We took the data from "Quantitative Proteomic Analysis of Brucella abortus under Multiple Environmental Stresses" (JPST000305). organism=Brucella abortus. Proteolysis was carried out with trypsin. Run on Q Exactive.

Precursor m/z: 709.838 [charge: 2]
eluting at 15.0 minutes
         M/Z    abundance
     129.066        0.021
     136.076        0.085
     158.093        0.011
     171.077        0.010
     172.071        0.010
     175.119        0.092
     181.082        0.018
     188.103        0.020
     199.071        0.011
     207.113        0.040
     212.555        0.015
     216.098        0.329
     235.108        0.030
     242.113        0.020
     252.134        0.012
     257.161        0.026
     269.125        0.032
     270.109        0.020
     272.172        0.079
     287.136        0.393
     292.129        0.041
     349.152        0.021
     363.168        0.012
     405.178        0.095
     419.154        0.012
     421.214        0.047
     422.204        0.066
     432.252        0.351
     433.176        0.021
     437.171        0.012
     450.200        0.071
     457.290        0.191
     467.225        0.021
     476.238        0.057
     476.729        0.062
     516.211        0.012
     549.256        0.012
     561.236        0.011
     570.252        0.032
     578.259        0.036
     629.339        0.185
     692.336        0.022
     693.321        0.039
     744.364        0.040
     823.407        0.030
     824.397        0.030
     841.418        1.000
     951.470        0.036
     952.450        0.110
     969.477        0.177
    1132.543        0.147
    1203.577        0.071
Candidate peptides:
* TNAYQPDGDGKPR (0.99)
Chemical formula: C59H91N19O22; Calculated monoisotopic mass: 1417.6586 Da; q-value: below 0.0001; Precursor neutral mass: 1417.661 Da
Identified fragments: imm. Y 136.076, y1-NH3 158.093, y1 175.119, a2 188.103, b2-NH3 199.071, internal AY-CO 207.113, b2 216.098, internal AY 235.108, b3-H2O 269.125, b3-NH3 270.109, y2 272.172, b3 287.136, internal YQ 292.129, internal NAY 349.152, internal AYQ 363.168, y8²⁺ 421.214, a4 422.204, b4-NH3 433.176, b4 450.200, y4 457.290, y9-H2O²⁺ 476.238, y9-NH3²⁺ 476.729, b5-NH3 561.236, internal PDGDGK 570.252, b5 578.259, y6 629.339, y7 744.364, y8-H2O 823.407, y8-NH3 824.397, y8 841.418, y9-H2O 951.470, y9-NH3 952.450, y9 969.477, y10 1132.543, y11 1203.577